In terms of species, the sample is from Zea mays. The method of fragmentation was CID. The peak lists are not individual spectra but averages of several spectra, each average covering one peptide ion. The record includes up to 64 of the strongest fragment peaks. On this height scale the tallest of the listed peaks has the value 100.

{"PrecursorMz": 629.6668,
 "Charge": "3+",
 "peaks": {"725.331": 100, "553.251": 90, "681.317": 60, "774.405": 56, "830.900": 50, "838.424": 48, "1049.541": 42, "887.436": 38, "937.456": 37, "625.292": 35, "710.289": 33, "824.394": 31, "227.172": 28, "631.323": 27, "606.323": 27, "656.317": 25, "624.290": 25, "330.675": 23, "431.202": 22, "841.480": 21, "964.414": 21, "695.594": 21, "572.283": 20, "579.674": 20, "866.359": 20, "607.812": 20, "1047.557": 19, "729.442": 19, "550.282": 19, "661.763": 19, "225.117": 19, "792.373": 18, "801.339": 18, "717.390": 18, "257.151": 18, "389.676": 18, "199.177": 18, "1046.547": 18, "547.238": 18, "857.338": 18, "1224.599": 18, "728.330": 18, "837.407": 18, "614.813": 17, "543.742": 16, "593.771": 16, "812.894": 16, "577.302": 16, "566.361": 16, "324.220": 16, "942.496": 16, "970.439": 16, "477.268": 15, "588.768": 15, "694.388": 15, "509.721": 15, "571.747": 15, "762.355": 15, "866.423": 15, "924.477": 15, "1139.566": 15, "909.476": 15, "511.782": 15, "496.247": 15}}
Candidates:
1) IIDAIHSGELLTAN[+0.9840]YQK - likely, 65%
2) IIDAIHSGELLTANYQ[+0.9840]K - long shot, 35%
Protein match: Phosphoenolpyruvate carboxykinase (ATP) (Q9SLZ0)
Position in protein: 578-594
Taxon: Zea mays
Assigned peaks for the leading candidate: y4+ 553.251, y5+ 624.290, y6+ 725.331, y7+ 838.424, y11+ 1224.599, y12++ 681.317, y15++ 830.900, y16++ 887.436, b2+ 227.172, b10+ 1049.541, y2-H2O+ 257.151, a2+ 199.177